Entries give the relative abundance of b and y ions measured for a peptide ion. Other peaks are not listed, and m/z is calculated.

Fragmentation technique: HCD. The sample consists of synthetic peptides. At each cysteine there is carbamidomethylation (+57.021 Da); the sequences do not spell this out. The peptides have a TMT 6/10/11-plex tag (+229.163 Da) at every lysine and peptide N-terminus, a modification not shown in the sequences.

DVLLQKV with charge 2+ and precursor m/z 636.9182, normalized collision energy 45
345.197	100	b1
444.266	57	b2
475.344	17	y2
557.350	48	b3
578.379	2	b6^2+
603.403	11	y3
670.434	17	b4
716.487	8	y4
798.492	7	b5
829.571	5	y5
928.639	2	y6

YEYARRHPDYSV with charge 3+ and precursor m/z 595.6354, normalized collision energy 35
118.086	30	y1
205.118	50	y2
368.182	10	y3
456.742	20	b5^2+
522.276	100	b2
534.793	70	b6^2+
580.261	40	y5
603.323	20	b7^2+
632.315	90	y10^2+
709.362	20	b9^2+
717.320	10	y6

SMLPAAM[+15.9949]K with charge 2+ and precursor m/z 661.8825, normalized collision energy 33
317.202	33	b1
376.276	22	y1
381.723	6	y5^2+
438.265	2	y6^2+
448.243	77	b2
523.311	4	y2
561.327	100	b3
658.380	3	b4
665.385	2	y4
729.417	9	b5
762.438	28	y5
800.454	9	b6
875.522	3	y6
1006.563	2	y7

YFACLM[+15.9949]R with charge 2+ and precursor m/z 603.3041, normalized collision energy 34
175.119	100	y1
322.154	3	y2
393.234	50	b1
540.302	37	b2
611.339	54	b3
666.306	6	y5
771.370	94	b4
813.375	15	y6
884.454	58	b5
1031.489	8	b6

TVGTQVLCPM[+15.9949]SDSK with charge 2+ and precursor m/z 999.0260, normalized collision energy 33
331.218	39	b1
376.276	17	y1
430.286	34	b2
463.308	100	y2
487.308	15	b3
578.335	12	y3
588.355	19	b4
665.367	12	y4
716.414	42	b5
812.402	1	y5
815.482	45	b6
909.455	23	y6
928.567	37	b7
1069.486	10	y7
1088.597	30	b8
1182.570	6	y8
1281.638	3	y9
1534.744	3	b12
1567.766	2	y12
1666.834	1	y13

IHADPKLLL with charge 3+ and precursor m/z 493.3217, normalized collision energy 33
240.660	20	b2^2+
245.186	4	y2
276.179	9	b3^2+
333.692	100	b4^2+
343.254	7	b1
382.219	6	b5^2+
406.794	4	y5^2+
480.313	17	b2
551.350	4	b3
560.848	20	b6^2+
617.390	13	b7^2+
666.377	19	b4
673.932	2	b8^2+
812.581	11	y5

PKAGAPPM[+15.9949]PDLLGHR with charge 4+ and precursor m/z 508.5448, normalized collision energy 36
175.119	6	y1
369.199	6	y3
404.227	2	y7^2+
406.773	13	b4^2+
442.292	100	b5^2+
482.283	6	y4
490.818	8	b6^2+
595.367	11	y5
612.862	5	b8^2+
710.394	4	y6
718.902	1	b10^2+
807.447	25	y7
883.577	2	b5

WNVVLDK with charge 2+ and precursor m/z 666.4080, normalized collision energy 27
376.276	100	y1
416.250	21	b1
491.303	13	y2
530.292	11	b2
604.387	24	y3
629.361	22	b3
703.455	23	y4
728.429	17	b4
802.524	9	y5
841.513	9	b5
916.567	20	y6
956.540	40	b6

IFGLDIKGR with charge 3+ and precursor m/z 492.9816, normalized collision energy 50
175.119	69	y1
232.140	34	y2
295.203	2	y3^2+
343.254	100	b1
351.745	28	y4^2+
490.323	53	b2
494.311	3	y7^2+
547.344	87	b3
567.845	3	y8^2+
589.398	4	y3
660.428	14	b4
702.482	12	y4
775.455	45	b5
817.509	4	y5
888.539	2	b6
987.615	4	y7
1134.683	5	y8

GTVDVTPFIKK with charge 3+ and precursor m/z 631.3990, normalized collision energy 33
287.192	7	b1
367.270	7	y2^2+
376.276	29	y1
388.239	10	b2
423.812	16	y3^2+
487.308	13	b3
545.873	100	y5^2+
596.397	25	y6^2+
602.335	84	b4
645.931	89	y7^2+
701.403	25	b5
703.445	21	y8^2+
733.534	15	y2
752.979	10	y9^2+
758.961	18	b10^2+
802.451	38	b6
846.618	7	y3
993.686	4	y4
1046.572	7	b8
1090.739	20	y5
1191.786	4	y6

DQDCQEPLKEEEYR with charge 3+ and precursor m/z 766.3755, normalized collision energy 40
175.119	58	y1
338.182	95	y2
345.197	56	b1
467.225	20	y3
473.256	27	b2
541.788	5	y6^2+
588.283	100	b3
596.267	23	y4
598.330	2	y7^2+
646.856	45	y8^2+
711.377	4	y9^2+
725.310	15	y5
748.313	30	b4
775.407	2	y10^2+
786.908	8	b9^2+
851.430	7	b10^2+
855.422	18	y11^2+
876.372	31	b5
912.935	3	y12^2+
915.951	9	b11^2+
976.965	7	y13^2+
980.472	8	b12^2+
1005.414	43	b6
1062.004	12	b13^2+
1082.568	7	y6
1102.467	4	b7
1195.652	5	y7
1215.551	7	b8
1292.705	24	y8
1421.747	4	y9
1549.806	1	y10

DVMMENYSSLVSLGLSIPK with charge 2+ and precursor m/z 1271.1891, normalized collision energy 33
345.197	11	b1
376.276	9	y1
444.266	10	b2
473.328	100	y2
575.306	11	b3
586.413	7	y3
673.445	11	y4
706.347	5	b4
786.529	2	y5
835.389	10	b5
843.550	13	y6
949.432	6	b6
956.634	4	y7
1043.666	9	y8
1112.495	7	b7
1142.735	4	y9
1199.527	3	b8
1286.559	4	b9
1399.644	4	b10
1429.883	2	y12
1498.712	5	b11

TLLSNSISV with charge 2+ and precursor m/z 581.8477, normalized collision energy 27
118.086	8	y1
205.118	100	y2
318.202	4	y3
405.234	5	y4
444.302	6	b2
557.386	24	b3
644.418	16	b4
758.461	23	b5
845.493	93	b6
958.577	61	b7
1045.609	3	b8